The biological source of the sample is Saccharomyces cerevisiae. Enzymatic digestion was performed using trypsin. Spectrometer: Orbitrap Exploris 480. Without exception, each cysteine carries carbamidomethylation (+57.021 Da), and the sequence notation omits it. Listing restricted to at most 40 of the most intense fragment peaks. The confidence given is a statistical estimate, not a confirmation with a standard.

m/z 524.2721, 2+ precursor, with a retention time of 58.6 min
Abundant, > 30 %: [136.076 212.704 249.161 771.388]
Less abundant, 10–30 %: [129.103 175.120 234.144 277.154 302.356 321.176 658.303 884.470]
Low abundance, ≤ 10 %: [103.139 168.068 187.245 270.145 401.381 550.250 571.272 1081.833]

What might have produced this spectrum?
YLLSSYSSK [99%]

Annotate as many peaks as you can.
234.14 y2
321.18 y3
571.27 y5
658.30 y6
771.39 y7
884.47 y8
277.15 b2
129.10 y1-H2O
249.16 a2
136.08 Imm-Y

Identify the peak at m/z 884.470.
m/z 884.470 is due to y8, that is, the last 8 residues (LLSSYSSK), charge 1+.

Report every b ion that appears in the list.
b2.

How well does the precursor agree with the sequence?
The expected m/z is 524.2715, making the error +1.2 ppm.